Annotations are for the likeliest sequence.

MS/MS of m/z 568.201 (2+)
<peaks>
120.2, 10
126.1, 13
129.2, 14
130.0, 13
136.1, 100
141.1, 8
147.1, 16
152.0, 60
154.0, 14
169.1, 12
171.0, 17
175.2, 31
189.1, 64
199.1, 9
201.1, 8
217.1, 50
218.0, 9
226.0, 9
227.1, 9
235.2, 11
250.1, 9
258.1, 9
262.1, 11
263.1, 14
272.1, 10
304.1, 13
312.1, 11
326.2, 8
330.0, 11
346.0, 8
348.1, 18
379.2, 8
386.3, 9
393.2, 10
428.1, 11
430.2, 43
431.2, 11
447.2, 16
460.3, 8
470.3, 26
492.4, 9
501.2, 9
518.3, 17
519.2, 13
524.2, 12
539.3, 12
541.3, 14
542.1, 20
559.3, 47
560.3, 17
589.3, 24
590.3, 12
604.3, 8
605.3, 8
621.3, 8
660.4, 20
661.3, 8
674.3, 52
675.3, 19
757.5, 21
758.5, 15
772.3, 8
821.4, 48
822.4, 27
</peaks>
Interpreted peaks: 175.2 y1; 304.1 y2; 772.3 y6; 460.3 y7 2+; 217.1 b2; 430.2 y4-H3PO4; 674.3 y6-H3PO4; 821.4 y7-H3PO4; 199.1 b2-H2O; 346.0 b3-H2O; 189.1 a2; 120.2 F immonium; 431.2 y4-H3PO4 13C; 675.3 y6-H3PO4 13C; 822.4 y7-H3PO4 13C
Candidate: SEFDEGS[Phospho]ER (high)
Modifications: phosphorylation on S7
Elemental formula: C42H63N12O23P
Intensity explained: 34%
Protein: 17S U2 SnRNP complex component HTATSF1 (Htatsf1, Q8BGC0)
Residues: 598-606
Organism: Mus musculus
Precursor neutral mass: 1134.387 Da
Order taken from the database: S1-E2, D4-S7

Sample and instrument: The sample was taken from Mus musculus. Instrument = Orbitrap Fusion Lumos. Fragment m/z values are accurate only to about 0.5.